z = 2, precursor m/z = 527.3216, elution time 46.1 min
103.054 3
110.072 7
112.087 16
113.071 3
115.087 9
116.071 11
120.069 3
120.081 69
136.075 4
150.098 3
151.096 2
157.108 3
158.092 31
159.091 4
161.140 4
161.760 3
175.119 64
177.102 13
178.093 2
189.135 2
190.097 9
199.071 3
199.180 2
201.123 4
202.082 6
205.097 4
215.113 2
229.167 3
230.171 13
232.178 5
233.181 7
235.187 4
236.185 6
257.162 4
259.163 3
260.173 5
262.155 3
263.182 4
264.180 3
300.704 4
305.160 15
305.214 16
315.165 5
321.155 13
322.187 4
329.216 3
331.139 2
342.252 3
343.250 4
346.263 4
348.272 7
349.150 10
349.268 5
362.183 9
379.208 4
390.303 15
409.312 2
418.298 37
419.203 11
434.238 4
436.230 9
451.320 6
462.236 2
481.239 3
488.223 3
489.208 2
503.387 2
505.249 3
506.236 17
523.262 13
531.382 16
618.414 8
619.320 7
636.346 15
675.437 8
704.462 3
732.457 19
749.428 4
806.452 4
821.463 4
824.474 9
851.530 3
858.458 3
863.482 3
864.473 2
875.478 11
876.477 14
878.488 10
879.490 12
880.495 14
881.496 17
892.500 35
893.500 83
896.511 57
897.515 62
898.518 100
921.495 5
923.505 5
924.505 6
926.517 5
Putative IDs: {"[TMTpro]-LISGGFR": "near certain"}
Mods: a TMTpro tag on the N-terminus; Formula: C42[13C]7H81N11[15N]2O12; Calculated mass: 1052.6303 Da; Explained intensity: 39%; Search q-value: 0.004; Protein's organism: Homo sapiens; Measured neutral mass: 1052.629 Da; Specificity: one end was not made by the enzyme; Residues whose order the peaks leave open: none
Peak assignments: y1 = 175.119; y2 = 322.187; y3 = 379.208; y4 = 436.230; y5 = 523.262; y6 = 636.346; b1 = 418.298; b2 = 531.382; b3 = 618.414; b4 = 675.437; b5 = 732.457; y1-H2O = 157.108; y1-NH3 = 158.092; y2-NH3 = 305.160; y3-NH3 = 362.183; y4-NH3 = 419.203; y5-H2O = 505.249; y5-NH3 = 506.236; y6-NH3 = 619.320; a1 = 390.303; a2 = 503.387; a5 = 704.462; int. SGG = 202.082; int. ISGG = 315.165; int. SGGF = 349.150; imm R-NH3 = 112.087; imm F = 120.081; tag ion = 305.214

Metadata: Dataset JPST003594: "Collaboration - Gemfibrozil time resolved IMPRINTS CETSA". This one is from Homo sapiens. The sample: strain: PC3; fraction: 18. The proteins underwent trypsin digestion. Fragmentation was carried out by HCD, with Q Exactive as the instrument.